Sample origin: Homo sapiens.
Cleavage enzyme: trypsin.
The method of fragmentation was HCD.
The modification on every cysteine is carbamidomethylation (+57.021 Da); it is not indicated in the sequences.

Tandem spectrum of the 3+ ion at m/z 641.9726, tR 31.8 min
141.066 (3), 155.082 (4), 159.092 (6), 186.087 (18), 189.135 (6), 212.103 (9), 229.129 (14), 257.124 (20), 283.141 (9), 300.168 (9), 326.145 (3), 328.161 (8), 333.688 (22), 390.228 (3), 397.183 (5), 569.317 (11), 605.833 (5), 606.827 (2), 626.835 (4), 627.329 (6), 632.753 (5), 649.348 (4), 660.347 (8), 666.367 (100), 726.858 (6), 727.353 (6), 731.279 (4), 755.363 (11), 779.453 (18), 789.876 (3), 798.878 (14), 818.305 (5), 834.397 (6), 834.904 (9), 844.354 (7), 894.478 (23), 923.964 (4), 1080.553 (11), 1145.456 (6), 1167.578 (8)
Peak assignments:
y1 +R(+14.02) 189.135
y5 569.317
y6 +P 666.367
y6^2+ 333.688
y7 +L 779.453
y7^2+ 390.228
y8 +D 894.478
y9 +W 1080.553
y10 +S 1167.578
y14^2+ 726.858
y15^2+ +G 755.363
y16^2+ +S 798.878
y17^2+ +A 834.397
b3 +AGG 186.087
b4 +A 257.124
b5 +A 328.161
b12 844.354
b14 +WD 1145.456
y16-H2O^2+ 789.876
b6-H2O 397.183
a4 229.129
a5 300.168
internal-PG 155.082
imm(W) 159.092
y14^2+ isotope 727.353
y17^2+ isotope 834.904
Potential peptides:
1) AGGAASGGGGNSWDLPGSHVR(+14.02) (0.99)
PTMs: methylation on R21
Precursor mass error: -1.2 ppm
Intensity explained: 83%
Backbone bonds with an ion: 12 of 20
From protein: Ribose-5-phosphate isomerase (RPIA, P49247)
Protein's organism: Homo sapiens
Observed mass: 1922.896 Da
Stretches of unproven order: A1-G3, G8-N11, G17-V20